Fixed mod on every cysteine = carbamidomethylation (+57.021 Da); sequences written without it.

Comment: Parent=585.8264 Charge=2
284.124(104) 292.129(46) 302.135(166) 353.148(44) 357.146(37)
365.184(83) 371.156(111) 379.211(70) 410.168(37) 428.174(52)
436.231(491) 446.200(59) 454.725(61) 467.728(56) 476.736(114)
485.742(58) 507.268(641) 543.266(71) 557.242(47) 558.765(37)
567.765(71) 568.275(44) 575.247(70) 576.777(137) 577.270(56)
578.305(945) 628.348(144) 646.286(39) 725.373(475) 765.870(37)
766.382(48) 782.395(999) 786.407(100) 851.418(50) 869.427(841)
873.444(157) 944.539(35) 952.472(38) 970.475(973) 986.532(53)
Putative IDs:
- LALSGTPIENR - weak
- LALSGTPLENR - weak
Marked peaks, assuming the first:
m/z 628.348: y_5
m/z 786.407: y_7
m/z 873.444: y_8
m/z 986.532: y_9

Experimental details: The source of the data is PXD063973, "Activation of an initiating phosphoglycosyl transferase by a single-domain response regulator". Source species: Myxococcus xanthus DK 1622. Conditions of this sample: strain: DK1622 background; material: cells. The sample was digested using trypsin. Instrument: Orbitrap Exploris 480 (fragmentation by HCD).